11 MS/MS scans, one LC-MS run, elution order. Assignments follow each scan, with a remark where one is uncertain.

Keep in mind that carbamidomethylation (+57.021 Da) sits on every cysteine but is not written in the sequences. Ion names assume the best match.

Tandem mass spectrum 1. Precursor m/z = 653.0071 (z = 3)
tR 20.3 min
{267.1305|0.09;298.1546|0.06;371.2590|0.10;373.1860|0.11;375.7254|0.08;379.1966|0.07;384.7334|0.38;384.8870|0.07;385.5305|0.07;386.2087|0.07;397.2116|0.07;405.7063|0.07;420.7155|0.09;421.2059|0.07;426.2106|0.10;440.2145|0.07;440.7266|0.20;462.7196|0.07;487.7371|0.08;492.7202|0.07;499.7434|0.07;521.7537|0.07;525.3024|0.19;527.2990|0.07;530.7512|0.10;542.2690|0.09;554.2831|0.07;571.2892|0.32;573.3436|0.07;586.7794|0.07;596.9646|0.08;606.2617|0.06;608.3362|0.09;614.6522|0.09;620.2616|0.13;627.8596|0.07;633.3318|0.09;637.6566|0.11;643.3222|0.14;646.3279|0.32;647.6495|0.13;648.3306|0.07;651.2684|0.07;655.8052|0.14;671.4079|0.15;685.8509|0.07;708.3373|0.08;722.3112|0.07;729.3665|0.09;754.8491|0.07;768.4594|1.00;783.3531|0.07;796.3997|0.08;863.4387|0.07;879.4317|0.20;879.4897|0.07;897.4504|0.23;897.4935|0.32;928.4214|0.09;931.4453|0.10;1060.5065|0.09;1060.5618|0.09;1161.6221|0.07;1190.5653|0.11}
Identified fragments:
- 671.4079: y6
- 768.4594: y7
- 384.7334: y7^2
- 897.4935: y8
- 1060.5618: y9
- 1161.6221: y10
- 373.1860: b3
- 571.2892: b5
- 796.3997: b7
- 897.4504: b8
- 1060.5065: b9
- 530.7512: b9^2
- 375.7254: y7-H2O^2
- 879.4897: y8-H2O
- 879.4317: b8-H2O
- 440.2145: b8-H2O^2
- 521.7537: b9-H2O^2
- 525.3024: internal PVEAK
Ranking:
- KPM(ox)PTPQTYEPVEAKPK: 90%
Chemical formula: C88H141N21O27S
Precursor mass error: -1.6 ppm
Bond coverage: 7 of 16
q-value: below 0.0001
Observed mass: 1955.999 Da

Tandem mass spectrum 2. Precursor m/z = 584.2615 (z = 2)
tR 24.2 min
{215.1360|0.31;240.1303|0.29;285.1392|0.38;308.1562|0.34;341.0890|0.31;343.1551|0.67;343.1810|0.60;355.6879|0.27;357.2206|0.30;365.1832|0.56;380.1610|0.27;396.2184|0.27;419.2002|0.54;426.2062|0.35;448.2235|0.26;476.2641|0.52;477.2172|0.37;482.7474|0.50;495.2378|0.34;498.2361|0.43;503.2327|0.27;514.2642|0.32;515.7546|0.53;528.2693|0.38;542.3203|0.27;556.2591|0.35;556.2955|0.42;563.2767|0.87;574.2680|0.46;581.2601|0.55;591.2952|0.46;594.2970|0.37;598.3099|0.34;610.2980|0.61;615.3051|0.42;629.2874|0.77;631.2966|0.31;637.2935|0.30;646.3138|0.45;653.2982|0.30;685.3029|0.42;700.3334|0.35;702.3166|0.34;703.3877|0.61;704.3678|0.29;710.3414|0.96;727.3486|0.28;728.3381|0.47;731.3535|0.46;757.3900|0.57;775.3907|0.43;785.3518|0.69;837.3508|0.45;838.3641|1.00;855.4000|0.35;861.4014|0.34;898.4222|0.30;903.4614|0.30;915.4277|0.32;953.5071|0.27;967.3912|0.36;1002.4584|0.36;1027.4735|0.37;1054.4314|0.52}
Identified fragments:
- 476.2641: y4
- 591.2952: y5
- 838.3641: y7
- 967.3912: y8
- 1054.4314: y9
- 574.2680: y5-NH3
Ranking:
- LSESCDAMVR: 90%
Chemical formula: C45H78N14O18S2
Precursor mass error: +2.1 ppm
Bond coverage: 5 of 9
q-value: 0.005
Observed mass: 1166.508 Da

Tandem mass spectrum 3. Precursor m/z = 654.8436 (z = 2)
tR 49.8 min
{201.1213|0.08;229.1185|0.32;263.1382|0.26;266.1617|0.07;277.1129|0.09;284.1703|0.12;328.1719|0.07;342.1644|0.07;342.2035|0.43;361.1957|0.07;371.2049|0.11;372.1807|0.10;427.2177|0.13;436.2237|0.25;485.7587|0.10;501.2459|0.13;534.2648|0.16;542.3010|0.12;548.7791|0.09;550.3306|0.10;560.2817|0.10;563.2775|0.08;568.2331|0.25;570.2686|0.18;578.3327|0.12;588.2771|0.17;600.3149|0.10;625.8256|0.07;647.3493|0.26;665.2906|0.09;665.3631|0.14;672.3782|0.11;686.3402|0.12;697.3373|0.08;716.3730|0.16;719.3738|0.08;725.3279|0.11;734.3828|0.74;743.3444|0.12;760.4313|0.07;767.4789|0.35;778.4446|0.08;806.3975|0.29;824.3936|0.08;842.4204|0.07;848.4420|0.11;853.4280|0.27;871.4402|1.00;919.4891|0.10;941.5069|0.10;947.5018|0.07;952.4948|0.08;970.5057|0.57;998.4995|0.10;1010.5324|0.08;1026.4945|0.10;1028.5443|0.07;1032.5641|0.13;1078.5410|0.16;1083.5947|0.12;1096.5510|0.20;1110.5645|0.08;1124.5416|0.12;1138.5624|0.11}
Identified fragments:
- 719.3738: y6
- 806.3975: y7
- 1032.5641: y9
- 277.1129: b2
- 919.4891: b8
- 501.2459: y4-H2O
Ranking:
- EFLISSLESQR: 90%
Chemical formula: C57H93N15O20
Precursor mass error: +0.4 ppm
Bond coverage: 4 of 10
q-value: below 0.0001
Observed mass: 1307.673 Da

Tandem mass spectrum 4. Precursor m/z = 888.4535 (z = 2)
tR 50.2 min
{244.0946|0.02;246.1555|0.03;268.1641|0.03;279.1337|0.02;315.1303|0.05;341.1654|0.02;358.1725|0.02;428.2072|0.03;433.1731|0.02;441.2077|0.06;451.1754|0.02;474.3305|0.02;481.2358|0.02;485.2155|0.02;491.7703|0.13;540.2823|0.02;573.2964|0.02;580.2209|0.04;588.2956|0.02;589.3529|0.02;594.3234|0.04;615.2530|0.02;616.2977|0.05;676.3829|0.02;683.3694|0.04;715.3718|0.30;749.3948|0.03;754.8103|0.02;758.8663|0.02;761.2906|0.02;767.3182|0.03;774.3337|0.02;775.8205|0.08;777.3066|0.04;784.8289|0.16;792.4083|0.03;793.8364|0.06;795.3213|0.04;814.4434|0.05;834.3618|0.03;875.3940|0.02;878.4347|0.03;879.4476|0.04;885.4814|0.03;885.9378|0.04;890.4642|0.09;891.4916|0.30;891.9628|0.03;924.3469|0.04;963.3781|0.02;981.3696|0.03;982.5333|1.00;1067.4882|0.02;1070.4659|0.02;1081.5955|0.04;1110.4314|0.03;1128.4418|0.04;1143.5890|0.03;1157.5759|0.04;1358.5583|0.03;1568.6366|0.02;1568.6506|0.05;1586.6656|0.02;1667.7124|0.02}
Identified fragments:
- 474.3305: y4
- 589.3529: y5
- 676.3829: y6
- 749.3948: y13^2
- 616.2977: b5
- 758.8663: b13^2
- 1143.5890: y10-NH3
- 485.2155: b8-H2O^2
- 588.2956: a5
- 879.4476: prec-H2O^2
Ranking:
- MFSHLQQDISDTLLK: 90%
Chemical formula: C78H126N20O25S
Precursor mass error: +0.0 ppm
Bond coverage: 6 of 14
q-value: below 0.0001
Observed mass: 1774.892 Da

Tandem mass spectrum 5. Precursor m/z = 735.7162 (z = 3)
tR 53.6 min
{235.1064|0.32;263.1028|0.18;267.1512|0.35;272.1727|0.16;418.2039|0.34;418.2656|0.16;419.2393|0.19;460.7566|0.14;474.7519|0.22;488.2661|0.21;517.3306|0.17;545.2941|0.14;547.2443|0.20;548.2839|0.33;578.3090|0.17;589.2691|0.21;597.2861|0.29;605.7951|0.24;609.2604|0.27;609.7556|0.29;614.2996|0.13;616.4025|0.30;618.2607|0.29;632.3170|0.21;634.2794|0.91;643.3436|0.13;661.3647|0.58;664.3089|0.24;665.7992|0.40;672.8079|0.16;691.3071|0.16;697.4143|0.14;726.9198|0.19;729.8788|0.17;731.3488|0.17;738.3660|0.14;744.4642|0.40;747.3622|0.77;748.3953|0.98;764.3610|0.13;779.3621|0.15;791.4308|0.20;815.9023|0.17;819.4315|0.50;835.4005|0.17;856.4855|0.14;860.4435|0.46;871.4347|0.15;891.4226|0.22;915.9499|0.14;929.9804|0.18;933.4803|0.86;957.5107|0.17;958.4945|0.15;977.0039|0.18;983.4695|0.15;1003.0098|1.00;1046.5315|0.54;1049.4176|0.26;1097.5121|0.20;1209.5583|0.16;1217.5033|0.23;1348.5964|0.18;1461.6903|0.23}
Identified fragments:
- 418.2656: y4
- 517.3306: y5
- 616.4025: y6
- 744.4642: y7
- 1003.0098: y18^2
- 1046.5315: y19^2
- 1461.6903: b13
- 731.3488: b13^2
- 672.8079: b12-H2O^2
Ranking:
- LSFFLHPCEGSSVQVVTLGK: 90%
Chemical formula: C100H157N25O29S
Precursor mass error: -1.5 ppm
Bond coverage: 6 of 19
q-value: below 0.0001
Observed mass: 2204.127 Da

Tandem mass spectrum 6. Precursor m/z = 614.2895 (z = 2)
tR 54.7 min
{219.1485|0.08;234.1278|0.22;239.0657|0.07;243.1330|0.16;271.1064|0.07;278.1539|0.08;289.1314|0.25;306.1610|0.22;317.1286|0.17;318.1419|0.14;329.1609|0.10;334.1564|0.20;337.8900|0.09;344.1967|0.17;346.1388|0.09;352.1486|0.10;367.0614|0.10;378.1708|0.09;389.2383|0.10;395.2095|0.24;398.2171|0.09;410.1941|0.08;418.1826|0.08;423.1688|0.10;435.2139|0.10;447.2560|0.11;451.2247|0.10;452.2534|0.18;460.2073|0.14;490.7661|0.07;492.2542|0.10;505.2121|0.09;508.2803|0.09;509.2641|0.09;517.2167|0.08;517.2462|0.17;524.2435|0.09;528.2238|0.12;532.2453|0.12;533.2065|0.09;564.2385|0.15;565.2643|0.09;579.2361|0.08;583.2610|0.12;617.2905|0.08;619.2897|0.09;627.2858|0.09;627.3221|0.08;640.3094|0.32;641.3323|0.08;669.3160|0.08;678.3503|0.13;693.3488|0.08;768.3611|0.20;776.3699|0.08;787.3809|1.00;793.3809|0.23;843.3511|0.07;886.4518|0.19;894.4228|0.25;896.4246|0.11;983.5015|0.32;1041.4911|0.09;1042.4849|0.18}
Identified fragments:
- 278.1539: y2
- 565.2643: y5
- 678.3503: y6
- 793.3809: y7
- 894.4228: y8
- 1041.4911: y9
- 334.1564: b2
- 306.1610: a2
Ranking:
- WFTDLESAMK: 90%
Chemical formula: C56H82N12O17S
Precursor mass error: +0.2 ppm
Bond coverage: 6 of 9
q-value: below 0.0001
Observed mass: 1226.564 Da

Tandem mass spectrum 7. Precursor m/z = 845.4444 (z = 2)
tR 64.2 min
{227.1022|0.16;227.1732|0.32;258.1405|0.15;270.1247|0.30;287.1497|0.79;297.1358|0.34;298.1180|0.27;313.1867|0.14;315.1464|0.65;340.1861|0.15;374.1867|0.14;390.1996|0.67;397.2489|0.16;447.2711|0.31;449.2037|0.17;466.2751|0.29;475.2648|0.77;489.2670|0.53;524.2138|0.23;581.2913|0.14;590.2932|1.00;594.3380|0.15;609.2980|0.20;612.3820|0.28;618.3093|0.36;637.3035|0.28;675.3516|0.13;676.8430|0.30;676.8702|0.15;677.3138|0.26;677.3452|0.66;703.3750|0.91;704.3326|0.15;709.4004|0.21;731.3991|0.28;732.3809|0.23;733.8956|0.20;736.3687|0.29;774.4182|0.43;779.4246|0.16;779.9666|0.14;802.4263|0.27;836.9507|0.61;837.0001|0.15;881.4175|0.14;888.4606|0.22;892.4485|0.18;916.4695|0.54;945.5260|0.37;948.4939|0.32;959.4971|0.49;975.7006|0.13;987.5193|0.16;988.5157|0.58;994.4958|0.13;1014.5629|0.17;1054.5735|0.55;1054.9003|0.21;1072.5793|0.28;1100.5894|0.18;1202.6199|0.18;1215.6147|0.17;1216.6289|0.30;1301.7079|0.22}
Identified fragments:
- 390.1996: y3
- 489.2670: y4
- 618.3093: y5
- 731.3991: y6
- 802.4263: y7
- 916.4695: y8
- 987.5193: y9
- 1100.5894: y10
- 1215.6147: y11
- 676.8430: y12^2
- 475.2648: b4
- 590.2932: b5
- 703.3750: b6
- 774.4182: b7
- 888.4606: b8
- 959.4971: b9
- 1072.5793: b10
- 258.1405: y2-H2O
- 1054.5735: b10-H2O
- 447.2711: a4
- 227.1732: internal IL
Ranking:
- (pyro)-QILHDIANALEVNEK: 99%
Chemical formula: C74H120N20O25
Precursor mass error: +0.5 ppm
Bond coverage: 10 of 14
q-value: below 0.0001
Observed mass: 1688.874 Da

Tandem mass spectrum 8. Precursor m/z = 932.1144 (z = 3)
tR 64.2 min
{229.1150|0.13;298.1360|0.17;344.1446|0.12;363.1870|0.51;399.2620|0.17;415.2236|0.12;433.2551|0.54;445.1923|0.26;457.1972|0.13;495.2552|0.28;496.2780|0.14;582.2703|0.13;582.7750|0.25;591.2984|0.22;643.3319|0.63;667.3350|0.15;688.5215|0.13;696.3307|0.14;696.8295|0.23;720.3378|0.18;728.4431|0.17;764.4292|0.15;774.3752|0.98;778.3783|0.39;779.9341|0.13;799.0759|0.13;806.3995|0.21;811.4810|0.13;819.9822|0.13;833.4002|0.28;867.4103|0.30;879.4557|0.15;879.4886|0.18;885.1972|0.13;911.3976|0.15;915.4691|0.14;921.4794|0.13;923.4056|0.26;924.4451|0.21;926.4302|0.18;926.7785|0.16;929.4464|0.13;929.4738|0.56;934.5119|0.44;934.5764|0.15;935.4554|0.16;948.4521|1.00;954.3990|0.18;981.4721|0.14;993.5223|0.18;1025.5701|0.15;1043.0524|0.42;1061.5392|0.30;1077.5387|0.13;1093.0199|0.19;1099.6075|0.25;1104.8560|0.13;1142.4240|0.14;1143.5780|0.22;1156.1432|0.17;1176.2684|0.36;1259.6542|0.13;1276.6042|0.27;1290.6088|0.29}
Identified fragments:
- 363.1870: y3
- 591.2984: y5
- 720.3378: y6
- 948.4521: y8
- 1061.5392: y9
- 1290.6088: y11
- 433.2551: b3
- 774.3752: b6
- 582.2703: b9^2
- 1276.6042: b10
- 696.3307: b11^2
- 867.4103: b14^2
- 981.4721: b16^2
- 926.4302: prec-NH3^3
- 344.1446: internal DLD
- 445.1923: internal EDIS
- 696.8295: b11^2 M+1
Ranking:
- RLYPDEPYELDLDNIDLEDISEK: 99%
Chemical formula: C123H188N28O46
Precursor mass error: -0.7 ppm
Bond coverage: 12 of 22
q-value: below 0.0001
Observed mass: 2793.321 Da

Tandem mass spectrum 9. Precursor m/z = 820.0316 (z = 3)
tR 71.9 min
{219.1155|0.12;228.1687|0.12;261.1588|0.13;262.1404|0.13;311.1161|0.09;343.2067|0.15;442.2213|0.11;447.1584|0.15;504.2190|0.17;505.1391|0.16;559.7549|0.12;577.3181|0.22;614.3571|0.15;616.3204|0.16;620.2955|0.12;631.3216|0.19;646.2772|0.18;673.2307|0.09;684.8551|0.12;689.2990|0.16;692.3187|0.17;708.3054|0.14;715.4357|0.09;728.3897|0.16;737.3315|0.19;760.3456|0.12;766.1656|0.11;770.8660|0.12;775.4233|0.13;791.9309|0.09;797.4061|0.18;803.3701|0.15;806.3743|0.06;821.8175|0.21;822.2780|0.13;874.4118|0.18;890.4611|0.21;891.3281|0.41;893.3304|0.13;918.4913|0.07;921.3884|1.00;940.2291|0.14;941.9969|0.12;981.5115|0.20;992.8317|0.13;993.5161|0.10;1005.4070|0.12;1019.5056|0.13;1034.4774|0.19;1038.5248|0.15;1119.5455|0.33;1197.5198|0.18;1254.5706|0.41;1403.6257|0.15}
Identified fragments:
- 692.3187: y6
- 806.3743: y7
- 921.3884: y8
- 1034.4774: y9
- 1197.5198: y10
- 1254.5706: y11
- 505.1391: b4
- 673.2307: b6
- 891.3281: b8
- 343.2067: y3-H2O
Ranking:
- NDCDPAFALLSGYIDNEDSSVR: 90%
Chemical formula: C103H156N28O40S
Precursor mass error: -1.0 ppm
Bond coverage: 9 of 21
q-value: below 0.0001
Observed mass: 2457.073 Da

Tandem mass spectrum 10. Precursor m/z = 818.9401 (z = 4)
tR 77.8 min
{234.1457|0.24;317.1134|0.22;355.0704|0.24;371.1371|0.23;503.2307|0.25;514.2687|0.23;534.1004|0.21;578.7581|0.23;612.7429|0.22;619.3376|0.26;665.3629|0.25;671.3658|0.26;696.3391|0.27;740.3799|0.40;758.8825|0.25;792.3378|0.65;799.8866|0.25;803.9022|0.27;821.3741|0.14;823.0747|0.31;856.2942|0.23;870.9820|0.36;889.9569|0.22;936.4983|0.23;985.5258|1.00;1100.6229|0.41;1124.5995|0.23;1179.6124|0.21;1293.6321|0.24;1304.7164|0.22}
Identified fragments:
- 234.1457: y2
- 1100.6229: y10
- 619.3376: y11^2
- 985.5258: y17^2
- 671.3658: b6
- 514.2687: b9^2
- 1179.6124: y20-NH3^2
- 758.8825: b13-NH3^2
Ranking:
- KIVDQSVQEYLTEFLELHPDVLESIISK: 60%
Observed mass: 3271.731 Da

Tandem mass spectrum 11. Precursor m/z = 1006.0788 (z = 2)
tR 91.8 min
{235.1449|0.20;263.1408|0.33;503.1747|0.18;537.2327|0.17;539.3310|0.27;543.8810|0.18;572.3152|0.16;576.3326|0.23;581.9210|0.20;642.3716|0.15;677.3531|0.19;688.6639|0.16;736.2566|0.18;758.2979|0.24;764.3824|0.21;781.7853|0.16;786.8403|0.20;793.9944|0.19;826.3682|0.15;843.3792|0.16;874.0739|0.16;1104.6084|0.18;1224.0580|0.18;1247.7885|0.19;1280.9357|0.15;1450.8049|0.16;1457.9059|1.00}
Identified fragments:
- 1457.9059: y13
- 263.1408: b2
- 1450.8049: b12
- 537.2327: b4-NH3
- 235.1449: a2
Ranking:
- YVYQPIEALFLLLVTTK: 60%
Observed mass: 2010.143 Da

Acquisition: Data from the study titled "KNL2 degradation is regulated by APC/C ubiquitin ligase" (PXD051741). Source organism: Arabidopsis thaliana. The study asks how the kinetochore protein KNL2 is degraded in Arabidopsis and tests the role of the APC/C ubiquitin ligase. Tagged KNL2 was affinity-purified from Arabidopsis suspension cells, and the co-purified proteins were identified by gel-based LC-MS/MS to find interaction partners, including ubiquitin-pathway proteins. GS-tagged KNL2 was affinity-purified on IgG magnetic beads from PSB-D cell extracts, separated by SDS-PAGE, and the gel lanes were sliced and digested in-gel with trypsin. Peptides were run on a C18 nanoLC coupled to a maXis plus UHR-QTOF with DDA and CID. Digest: trypsin. Run on maXis.